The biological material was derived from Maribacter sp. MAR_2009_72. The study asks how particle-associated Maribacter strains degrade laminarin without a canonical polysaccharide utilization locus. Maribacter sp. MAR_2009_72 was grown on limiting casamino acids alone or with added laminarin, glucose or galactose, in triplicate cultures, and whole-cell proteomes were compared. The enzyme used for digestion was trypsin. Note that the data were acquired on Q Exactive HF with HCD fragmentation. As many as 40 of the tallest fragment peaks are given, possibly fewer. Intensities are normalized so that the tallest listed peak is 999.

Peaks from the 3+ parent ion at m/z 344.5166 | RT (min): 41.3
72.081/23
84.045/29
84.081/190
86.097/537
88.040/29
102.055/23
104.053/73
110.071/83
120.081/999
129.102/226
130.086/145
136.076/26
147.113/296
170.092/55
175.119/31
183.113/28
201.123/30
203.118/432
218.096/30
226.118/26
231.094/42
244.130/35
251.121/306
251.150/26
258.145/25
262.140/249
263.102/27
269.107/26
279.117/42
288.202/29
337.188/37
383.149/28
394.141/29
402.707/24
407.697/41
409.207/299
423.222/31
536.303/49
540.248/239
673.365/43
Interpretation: LNMHLFEK - almost certain
PTMs: none
Calculated mass: 1030.5270 Da
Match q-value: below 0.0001
Neutral mass: 1030.528 Da
Order not shown by the fragments: L1-N2, F6-E7
Ions assigned: 147.113 (y1 +K) | 423.222 (y3 +FE) | 536.303 (y4 +L) | 673.365 (y5 +H) | 337.188 (y5^2) | 402.707 (y6^2 +M) | 129.102 (y1-H2O) | 130.086 (y1-NH3) | 258.145 (y2-H2O) | 251.150 (internal HL) | 269.107 (internal MH) | 383.149 (internal NMH) | 84.045 (Imm-E-H2O) | 84.081 (Imm-K-NH3) | 86.097 (Imm-L/I) | 102.055 (Imm-E) | 104.053 (Imm-M) | 110.071 (Imm-H) | 120.081 (Imm-F)